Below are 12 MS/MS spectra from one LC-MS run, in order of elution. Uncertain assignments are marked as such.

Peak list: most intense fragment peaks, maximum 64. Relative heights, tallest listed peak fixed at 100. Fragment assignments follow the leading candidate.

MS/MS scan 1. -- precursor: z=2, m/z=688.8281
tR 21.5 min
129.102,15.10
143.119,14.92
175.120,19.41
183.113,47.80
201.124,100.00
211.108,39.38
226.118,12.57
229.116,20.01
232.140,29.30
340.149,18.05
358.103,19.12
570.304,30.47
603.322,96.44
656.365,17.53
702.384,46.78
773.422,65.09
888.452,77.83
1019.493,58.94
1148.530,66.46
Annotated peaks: y1 = 175.120, y2 = 232.140, y5 = 603.322, y6 = 702.384, y7 = 773.422, y8 = 888.452, y9 = 1019.493, y10 = 1148.530, b2 = 229.116, b2-H2O = 211.108, b3-H2O = 340.149, a2 = 201.124
Sequence: EVEMDAVGK(cam)EGR - moderate, 70%
Precursor neutral mass: 1375.642 Da

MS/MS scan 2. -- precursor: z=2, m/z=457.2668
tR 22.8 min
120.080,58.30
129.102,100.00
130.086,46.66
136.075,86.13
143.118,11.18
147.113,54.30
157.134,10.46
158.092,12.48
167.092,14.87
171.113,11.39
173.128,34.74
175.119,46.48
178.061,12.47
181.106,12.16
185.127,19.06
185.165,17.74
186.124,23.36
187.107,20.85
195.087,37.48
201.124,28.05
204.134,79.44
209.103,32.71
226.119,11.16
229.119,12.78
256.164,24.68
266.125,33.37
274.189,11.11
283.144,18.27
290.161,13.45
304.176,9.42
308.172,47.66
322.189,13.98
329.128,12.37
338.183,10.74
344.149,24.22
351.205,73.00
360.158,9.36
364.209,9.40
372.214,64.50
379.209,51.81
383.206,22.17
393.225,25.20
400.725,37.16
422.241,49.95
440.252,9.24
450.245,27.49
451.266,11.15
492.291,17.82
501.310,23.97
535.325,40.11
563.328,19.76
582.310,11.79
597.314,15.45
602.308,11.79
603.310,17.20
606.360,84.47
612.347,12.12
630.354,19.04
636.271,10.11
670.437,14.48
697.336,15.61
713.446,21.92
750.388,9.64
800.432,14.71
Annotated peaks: y1 = 147.113, y2 = 204.134, y3 = 351.205, y4 = 422.241, y5 = 535.325, y6 = 606.360, y7^2 = 372.214, y8 = 800.432, y8^2 = 400.725, b2 = 171.113, b3 = 308.172, b4 = 379.209, b5 = 492.291, b6 = 563.328, y1-H2O = 129.102, y1-NH3 = 130.086, y2-H2O = 186.124, y2-NH3 = 187.107, b3-H2O = 290.161, b4-H2O^2 = 181.106, a2 = 143.118, int(AI-CO) = 157.134, int(GH-CO) = 167.092, int(AI) = 185.127, int(GH) = 195.087, int(HA) = 209.103, int(AIA) = 256.164, int(GHA) = 266.125, int(HAI) = 322.189, int(HAIA) = 393.225, imm. F = 120.080
Sequence: LGHAIAFGK - very high, 99%
Formula: C43H68N12O10; Monoisotopic mass: 912.5181 Da; Protein's organism: Mus musculus; Precursor neutral mass: 912.519 Da

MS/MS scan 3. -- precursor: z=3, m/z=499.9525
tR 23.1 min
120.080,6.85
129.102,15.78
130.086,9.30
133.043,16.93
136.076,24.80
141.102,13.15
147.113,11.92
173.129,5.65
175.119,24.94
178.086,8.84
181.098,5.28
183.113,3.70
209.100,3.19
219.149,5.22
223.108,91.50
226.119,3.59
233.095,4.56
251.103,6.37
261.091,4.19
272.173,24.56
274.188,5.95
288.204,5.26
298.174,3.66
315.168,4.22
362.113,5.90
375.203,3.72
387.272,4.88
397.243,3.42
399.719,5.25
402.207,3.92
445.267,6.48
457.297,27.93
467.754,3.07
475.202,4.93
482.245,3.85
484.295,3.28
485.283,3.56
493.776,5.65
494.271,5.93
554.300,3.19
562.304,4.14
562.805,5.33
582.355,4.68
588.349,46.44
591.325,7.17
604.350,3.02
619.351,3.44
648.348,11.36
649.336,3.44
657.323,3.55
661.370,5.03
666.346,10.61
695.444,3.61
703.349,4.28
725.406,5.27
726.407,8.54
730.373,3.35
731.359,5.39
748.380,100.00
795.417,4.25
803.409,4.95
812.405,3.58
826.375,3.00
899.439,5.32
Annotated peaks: y1 = 147.113, y6 = 666.346, y7 = 803.409, y7^2 = 402.207, b5 = 582.355, b6 = 695.444, b8^2 = 445.267, b10^2 = 591.325, y1-H2O = 129.102, y1-NH3 = 130.086, prec-NH3^3 = 494.271, imm. Y = 136.076
Sequence: K(cam)PTVVLHGYEAVK - low, 45%
Precursor neutral mass: 1496.836 Da

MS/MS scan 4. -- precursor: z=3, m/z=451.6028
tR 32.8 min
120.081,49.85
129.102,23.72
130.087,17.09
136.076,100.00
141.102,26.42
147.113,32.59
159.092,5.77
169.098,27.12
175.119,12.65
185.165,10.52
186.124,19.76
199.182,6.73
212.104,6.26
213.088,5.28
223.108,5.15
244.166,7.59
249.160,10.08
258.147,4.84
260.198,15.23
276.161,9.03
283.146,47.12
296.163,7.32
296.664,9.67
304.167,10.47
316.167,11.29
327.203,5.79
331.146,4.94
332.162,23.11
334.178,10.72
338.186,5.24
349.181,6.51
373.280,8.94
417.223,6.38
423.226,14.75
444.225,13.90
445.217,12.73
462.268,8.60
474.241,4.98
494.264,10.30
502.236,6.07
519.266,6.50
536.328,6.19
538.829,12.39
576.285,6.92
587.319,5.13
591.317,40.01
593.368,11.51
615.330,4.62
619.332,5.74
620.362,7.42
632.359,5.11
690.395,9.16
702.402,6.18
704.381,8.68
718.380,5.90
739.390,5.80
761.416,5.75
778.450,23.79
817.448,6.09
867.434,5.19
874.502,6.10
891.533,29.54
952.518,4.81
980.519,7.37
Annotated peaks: y1 = 147.113, y2 = 260.198, y3 = 373.280, y5 = 593.368, y7 = 778.450, y8 = 891.533, y9^2 = 538.829, y10^2 = 620.362, b3 = 462.268, b7 = 817.448, b8 = 980.519, y1-H2O = 129.102, y1-NH3 = 130.087, y7-NH3 = 761.416, y8-NH3 = 874.502, a2 = 249.160, int(GYL) = 334.178, imm. Y = 136.076
Sequence: IYK(cam)IGQGYLIK - moderate, 70%
Precursor neutral mass: 1351.787 Da

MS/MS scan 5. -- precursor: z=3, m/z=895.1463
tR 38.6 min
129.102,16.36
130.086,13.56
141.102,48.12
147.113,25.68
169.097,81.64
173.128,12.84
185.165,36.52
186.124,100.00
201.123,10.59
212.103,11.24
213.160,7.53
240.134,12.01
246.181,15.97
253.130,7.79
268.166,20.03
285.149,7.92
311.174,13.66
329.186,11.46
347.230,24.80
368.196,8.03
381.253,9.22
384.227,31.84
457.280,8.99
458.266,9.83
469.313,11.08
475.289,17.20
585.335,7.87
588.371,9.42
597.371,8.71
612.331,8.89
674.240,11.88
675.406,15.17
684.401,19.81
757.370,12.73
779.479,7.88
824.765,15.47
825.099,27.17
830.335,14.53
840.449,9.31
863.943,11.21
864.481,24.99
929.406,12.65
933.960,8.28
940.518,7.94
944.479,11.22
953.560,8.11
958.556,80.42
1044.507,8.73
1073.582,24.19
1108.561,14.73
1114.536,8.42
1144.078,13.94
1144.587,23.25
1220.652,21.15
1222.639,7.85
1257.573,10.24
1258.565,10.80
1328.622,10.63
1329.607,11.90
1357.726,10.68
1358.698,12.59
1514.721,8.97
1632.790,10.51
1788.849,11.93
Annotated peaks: y1 = 147.113, y2 = 246.181, y3 = 347.230, y4 = 475.289, y5 = 588.371, y6 = 675.406, y9 = 958.556, y10 = 1073.582, y11 = 1220.652, b2 = 213.160, b4 = 469.313, b6 = 597.371, b7 = 684.401, y1-H2O = 129.102, y1-NH3 = 130.086, y4-H2O = 457.280, b3-NH3 = 381.253, b8-H2O = 779.479, a2 = 185.165, int(PSVSLQ) = 612.331
Sequence: LVK(cam)AGASIVGVNC(cam)HFDPSVSLQTVK - moderate, 70%
Precursor neutral mass: 2682.417 Da

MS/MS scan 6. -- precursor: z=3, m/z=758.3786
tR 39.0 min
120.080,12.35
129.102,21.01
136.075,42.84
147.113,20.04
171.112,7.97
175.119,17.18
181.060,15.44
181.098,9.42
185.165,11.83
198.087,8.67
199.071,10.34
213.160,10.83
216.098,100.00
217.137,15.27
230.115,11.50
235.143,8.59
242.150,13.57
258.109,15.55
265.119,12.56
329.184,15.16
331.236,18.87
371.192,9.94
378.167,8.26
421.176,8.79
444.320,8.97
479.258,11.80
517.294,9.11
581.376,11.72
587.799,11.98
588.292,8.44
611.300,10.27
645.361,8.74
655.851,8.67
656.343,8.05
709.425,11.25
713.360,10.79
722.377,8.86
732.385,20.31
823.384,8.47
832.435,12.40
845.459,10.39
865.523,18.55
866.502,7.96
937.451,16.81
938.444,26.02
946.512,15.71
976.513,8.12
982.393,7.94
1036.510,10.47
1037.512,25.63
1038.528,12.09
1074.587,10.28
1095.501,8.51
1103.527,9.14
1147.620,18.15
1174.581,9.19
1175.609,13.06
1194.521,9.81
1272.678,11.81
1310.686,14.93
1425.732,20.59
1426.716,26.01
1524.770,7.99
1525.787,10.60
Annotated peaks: y1 = 147.113, y3 = 331.236, y4 = 444.320, y5 = 581.376, y6 = 709.425, y8 = 865.523, y12 = 1147.620, y13 = 1310.686, y13^2 = 655.851, y14 = 1425.732, y14^2 = 713.360, y15 = 1524.770, b2 = 216.098, b3 = 329.184, y1-H2O = 129.102, y11-NH3^2 = 517.294, b2-H2O = 198.087, b2-NH3 = 199.071, int(IQE) = 371.192, int(YVD) = 378.167, imm. Y = 136.075
Sequence: SQIQEYVDYN(-nh3)GGAGVQHIALK - low, 45%
Precursor neutral mass: 2272.114 Da

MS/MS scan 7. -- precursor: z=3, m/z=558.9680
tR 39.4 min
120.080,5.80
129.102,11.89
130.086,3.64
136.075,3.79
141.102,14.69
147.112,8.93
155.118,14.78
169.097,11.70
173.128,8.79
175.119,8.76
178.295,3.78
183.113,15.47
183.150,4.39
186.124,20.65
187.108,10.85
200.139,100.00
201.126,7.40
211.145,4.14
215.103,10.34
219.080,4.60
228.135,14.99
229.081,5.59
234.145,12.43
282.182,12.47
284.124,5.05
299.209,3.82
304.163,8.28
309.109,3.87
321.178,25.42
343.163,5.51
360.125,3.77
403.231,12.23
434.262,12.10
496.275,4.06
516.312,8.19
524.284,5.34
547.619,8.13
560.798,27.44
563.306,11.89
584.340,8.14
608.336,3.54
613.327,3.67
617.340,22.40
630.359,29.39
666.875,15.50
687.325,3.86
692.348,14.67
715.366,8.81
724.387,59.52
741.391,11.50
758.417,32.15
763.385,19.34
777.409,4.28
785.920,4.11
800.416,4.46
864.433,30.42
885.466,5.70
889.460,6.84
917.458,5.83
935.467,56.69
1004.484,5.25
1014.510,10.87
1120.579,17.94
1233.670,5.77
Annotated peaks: y1 = 147.112, y2 = 234.145, y3 = 321.178, y4 = 434.262, y5 = 563.306, y6 = 692.348, y7 = 763.385, y8 = 864.433, y9 = 935.467, y10 = 1120.579, y10^2 = 560.798, y11 = 1233.670, y11^2 = 617.340, y12^2 = 666.875, y13^2 = 724.387, b2 = 228.135, b3 = 343.163, y1-H2O = 129.102, y1-NH3 = 130.086, y9-H2O = 917.458, y11-H2O^2 = 608.336, a2 = 200.139, int(IS-CO) = 173.128, int(IS-H2O) = 183.113, int(DV-CO) = 187.108, int(IS) = 201.126, int(DV) = 215.103, int(LK(cam)) = 299.209
Sequence: NIDVLK(cam)ATAEEISSK - high, 90%
Formula: C71H123N19O27; Monoisotopic mass: 1673.8836 Da; Protein's organism: Mus musculus; Precursor neutral mass: 1673.882 Da

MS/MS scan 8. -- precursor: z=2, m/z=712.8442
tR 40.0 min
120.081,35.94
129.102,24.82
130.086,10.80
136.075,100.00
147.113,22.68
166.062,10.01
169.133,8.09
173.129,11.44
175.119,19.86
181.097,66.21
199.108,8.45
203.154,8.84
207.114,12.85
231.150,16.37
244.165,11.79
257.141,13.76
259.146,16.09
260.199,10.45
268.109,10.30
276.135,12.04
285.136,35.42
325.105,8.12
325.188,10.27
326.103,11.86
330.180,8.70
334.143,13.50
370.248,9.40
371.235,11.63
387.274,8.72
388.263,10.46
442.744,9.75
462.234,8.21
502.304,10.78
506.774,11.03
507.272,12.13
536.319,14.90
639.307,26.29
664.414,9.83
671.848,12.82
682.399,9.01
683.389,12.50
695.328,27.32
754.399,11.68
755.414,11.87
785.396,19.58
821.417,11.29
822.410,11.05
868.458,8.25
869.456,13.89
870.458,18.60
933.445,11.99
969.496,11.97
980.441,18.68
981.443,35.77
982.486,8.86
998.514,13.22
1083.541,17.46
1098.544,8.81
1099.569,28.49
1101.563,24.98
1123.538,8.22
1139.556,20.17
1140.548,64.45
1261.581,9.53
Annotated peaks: y1 = 175.119, y3 = 387.274, y4 = 502.304, y7 = 821.417, y10 = 1139.556, b2 = 285.136, y3-NH3 = 370.248, a2 = 257.141, imm. F = 120.081
Sequence: FHGNFGFDDLVR via the M+1 peak - moderate, 80%
Precursor neutral mass: 1423.674 Da (M+1 peak)

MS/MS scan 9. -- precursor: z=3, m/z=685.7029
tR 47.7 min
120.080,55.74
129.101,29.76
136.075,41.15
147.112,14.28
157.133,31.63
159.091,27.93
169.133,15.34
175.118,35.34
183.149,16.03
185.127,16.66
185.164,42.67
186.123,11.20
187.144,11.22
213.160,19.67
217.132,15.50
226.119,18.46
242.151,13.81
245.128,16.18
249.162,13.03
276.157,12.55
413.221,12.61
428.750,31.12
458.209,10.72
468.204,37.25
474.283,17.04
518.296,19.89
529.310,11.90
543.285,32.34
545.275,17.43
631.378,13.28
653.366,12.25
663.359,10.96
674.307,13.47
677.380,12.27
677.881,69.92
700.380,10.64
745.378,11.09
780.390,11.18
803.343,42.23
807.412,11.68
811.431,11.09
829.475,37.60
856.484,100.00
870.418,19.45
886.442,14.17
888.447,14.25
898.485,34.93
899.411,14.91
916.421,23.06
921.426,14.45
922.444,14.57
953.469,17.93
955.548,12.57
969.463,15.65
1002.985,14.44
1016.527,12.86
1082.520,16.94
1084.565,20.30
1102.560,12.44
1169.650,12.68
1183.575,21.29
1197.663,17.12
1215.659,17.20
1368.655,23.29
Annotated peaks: y1 = 147.112, y4 = 518.296, y5 = 631.378, y7 = 856.484, y7^2 = 428.750, y8 = 955.548, y10 = 1197.663, b2 = 185.127, y1-H2O = 129.101, y2-H2O = 186.123, b8-H2O = 969.463, b9-H2O = 1082.520, a2 = 157.133, imm. F = 120.080, imm. W = 159.091
Sequence: ALPFWNEEIVPQIK(cam)EGK - low, 40%
Precursor neutral mass: 2054.087 Da

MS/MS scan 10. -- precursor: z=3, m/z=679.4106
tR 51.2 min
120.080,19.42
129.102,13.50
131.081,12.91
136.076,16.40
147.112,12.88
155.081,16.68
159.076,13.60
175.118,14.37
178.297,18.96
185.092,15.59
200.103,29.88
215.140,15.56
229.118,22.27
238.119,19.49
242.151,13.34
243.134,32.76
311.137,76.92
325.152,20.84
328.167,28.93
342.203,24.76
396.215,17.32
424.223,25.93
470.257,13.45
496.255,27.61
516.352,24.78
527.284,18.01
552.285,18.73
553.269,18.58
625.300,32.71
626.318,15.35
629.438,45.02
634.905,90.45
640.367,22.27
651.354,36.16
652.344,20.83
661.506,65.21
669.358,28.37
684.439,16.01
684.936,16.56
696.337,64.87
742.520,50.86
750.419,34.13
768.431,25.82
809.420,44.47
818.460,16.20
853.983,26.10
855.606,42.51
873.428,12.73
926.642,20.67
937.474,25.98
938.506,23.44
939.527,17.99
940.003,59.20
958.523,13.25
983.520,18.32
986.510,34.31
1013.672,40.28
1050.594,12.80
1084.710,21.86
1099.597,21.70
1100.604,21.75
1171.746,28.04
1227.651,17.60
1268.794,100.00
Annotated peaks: y1 = 147.112, y4 = 516.352, y5 = 629.438, y6 = 742.520, y7 = 855.606, y8 = 926.642, y9 = 1013.672, y10 = 1084.710, y11 = 1171.746, y12 = 1268.794, y12^2 = 634.905, y13^2 = 684.439, b2 = 200.103, b3 = 328.167, b6 = 669.358, b7 = 768.431, y1-H2O = 129.102, b3-NH3 = 311.137, b4-NH3 = 424.223, b5-H2O = 552.285, b5-NH3 = 553.269, b6-H2O = 651.354, b7-H2O = 750.419, int(SA-CO) = 131.081, int(SA) = 159.076, int(PS) = 185.092, int(IE-CO) = 215.140, int(EV) = 229.118, int(QI) = 242.151, int(IE) = 243.134, int(IEV) = 342.203, int(PSASAL) = 527.284, y13^2 M+1 = 684.936
Sequence: QAQIEVVPSASALIIK(cam)ALK - moderate, 70%
Precursor neutral mass: 2035.210 Da

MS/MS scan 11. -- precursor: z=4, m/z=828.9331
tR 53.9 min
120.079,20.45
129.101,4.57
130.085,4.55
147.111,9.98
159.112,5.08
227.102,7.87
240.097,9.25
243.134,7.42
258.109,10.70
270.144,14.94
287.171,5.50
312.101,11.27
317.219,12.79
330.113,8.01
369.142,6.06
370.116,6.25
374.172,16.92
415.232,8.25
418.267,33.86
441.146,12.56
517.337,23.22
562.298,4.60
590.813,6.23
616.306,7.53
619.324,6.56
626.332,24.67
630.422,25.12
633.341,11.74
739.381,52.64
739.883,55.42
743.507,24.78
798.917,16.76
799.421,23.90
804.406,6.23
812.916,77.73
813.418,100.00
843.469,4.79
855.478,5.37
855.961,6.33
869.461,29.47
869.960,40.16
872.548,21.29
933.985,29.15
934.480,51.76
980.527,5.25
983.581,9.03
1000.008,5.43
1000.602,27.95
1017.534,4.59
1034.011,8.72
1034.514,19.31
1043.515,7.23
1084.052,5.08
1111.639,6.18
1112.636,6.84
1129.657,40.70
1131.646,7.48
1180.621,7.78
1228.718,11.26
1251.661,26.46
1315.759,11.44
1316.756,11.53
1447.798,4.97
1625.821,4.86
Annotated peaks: y1 = 147.111, y3 = 317.219, y3^2 = 159.112, y4 = 418.267, y5 = 517.337, y6 = 630.422, y7 = 743.507, y8 = 872.548, y9 = 1000.602, y10 = 1129.657, y11 = 1228.718, y12 = 1315.759, b2 = 287.171, b3 = 415.232, b4 = 562.298, b5 = 633.341, b7 = 843.469, b8 = 980.527, b10 = 1180.621, b10^2 = 590.813, b11 = 1251.661, b11^2 = 626.332, b13^2 = 739.381, b14^2 = 812.916, b15^2 = 869.461, b16^2 = 933.985, y1-NH3 = 130.085, y9-NH3 = 983.581, y10-H2O = 1111.639, y10-NH3 = 1112.636, b2-NH3 = 270.144, b5-NH3 = 616.306, b14-NH3^2 = 804.406, b18-H2O^2 = 1034.011, b18-NH3^2 = 1034.514, b19-NH3^2 = 1084.052, int(PE) = 227.102, int(IE) = 243.134, int(EQ) = 258.109, int(PEF) = 374.172, int(PIHAEA) = 619.324, imm. F = 120.079, b13^2 M+1 = 739.883, b14^2 M+1 = 813.418, b15^2 M+1 = 869.960, b16^2 M+1 = 934.480, y12 M+1 = 1316.756
Sequence: TK(cam)QFAPIHAEAPEFIEMSVEQEILVTGIK - moderate, 70%
Precursor neutral mass: 3311.703 Da

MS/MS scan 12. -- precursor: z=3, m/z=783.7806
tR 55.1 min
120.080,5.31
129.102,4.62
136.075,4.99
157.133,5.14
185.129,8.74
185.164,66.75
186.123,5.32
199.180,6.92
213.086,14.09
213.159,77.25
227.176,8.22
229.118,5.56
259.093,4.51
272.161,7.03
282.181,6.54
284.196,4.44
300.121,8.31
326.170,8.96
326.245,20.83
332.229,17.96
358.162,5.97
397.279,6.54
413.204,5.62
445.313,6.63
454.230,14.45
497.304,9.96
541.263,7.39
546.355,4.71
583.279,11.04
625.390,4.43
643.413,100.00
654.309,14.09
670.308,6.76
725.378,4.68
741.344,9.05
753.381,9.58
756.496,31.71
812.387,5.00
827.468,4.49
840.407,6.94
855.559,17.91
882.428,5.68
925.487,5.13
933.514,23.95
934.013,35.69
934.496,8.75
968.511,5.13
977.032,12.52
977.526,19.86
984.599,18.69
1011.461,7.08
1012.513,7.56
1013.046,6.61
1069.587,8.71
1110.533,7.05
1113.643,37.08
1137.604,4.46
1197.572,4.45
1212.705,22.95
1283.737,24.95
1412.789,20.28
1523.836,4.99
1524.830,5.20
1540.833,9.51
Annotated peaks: y2 = 332.229, y3 = 445.313, y4 = 546.355, y5 = 643.413, y6 = 756.496, y7 = 855.559, y8 = 984.599, y9 = 1113.643, y10 = 1212.705, y11 = 1283.737, y12 = 1412.789, y13 = 1540.833, y14^2 = 827.468, y16^2 = 933.514, y17^2 = 977.032, b2 = 213.159, b3 = 326.245, b4 = 397.279, b11 = 1137.604, y1-H2O = 129.102, y5-H2O = 625.390, y13-NH3 = 1523.836, y17-NH3^2 = 968.511, a2 = 185.164, int(LA-CO) = 157.133, int(LA) = 185.129, int(LL-CO) = 199.180, int(PD) = 213.086, int(LL) = 227.176, int(DL) = 229.118, int(EE) = 259.093, int(LAS) = 272.161, int(PDL) = 326.170, int(PTLK(cam)) = 497.304, int(PDLQEA) = 654.309, y16^2 M+1 = 934.013, y17^2 M+1 = 977.526, y13-NH3 M+1 = 1524.830
Sequence: VLLASPDLQEAVEEVLPTLK(cam)K - moderate, 70%
Precursor neutral mass: 2348.320 Da

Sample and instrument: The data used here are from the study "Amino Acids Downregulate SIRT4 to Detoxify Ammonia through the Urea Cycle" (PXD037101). The specimen is from Mus musculus. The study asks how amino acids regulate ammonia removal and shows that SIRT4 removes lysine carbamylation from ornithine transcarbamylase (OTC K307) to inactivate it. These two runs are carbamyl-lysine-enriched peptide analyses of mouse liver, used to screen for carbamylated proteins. Conditions of this sample: material: liver; extract: carbamyl-lysine peptide immunoenrichment. The digesting enzyme was trypsin. Data were collected with HCD fragmentation on Orbitrap Fusion Lumos.